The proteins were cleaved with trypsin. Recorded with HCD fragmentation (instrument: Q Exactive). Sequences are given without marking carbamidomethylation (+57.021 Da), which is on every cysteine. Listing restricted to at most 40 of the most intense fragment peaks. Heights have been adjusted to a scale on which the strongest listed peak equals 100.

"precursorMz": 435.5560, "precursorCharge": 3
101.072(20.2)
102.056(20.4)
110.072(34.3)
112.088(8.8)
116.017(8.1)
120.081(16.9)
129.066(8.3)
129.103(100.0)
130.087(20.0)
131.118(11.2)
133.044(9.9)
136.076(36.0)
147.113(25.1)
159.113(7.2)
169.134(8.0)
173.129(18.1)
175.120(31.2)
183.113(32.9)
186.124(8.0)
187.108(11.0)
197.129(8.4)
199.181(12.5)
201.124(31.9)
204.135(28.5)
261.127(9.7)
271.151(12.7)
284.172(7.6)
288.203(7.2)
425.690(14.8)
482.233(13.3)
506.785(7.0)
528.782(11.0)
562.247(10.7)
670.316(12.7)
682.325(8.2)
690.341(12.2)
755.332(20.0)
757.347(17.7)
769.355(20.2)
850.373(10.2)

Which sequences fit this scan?
1) EVILCKDQDGK (prob. 0.99)

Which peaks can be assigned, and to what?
{"y1": 147.113, "y2": 204.135, "y5": 562.247, "y6": 690.341, "y7": 850.373, "y7 2+": 425.690, "y8 2+": 482.233, "y1-H2O": 129.103, "y1-NH3": 130.087, "y2-H2O": 186.124, "y2-NH3": 187.108, "a1": 102.056, "a2": 201.124, "imm Q": 101.072, "imm C(cam)": 133.044}

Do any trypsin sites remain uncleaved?
1 skipped, after K6.

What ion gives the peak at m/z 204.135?
The signal at m/z 204.135 corresponds to y2, namely the last 2 residues (GK), charge 1+.

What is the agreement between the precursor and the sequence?
The expected m/z is 435.5553, making the error +1.5 ppm.

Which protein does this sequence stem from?
Syntenin-1 (SDCBP, O00560, Homo sapiens), residues 114 to 124.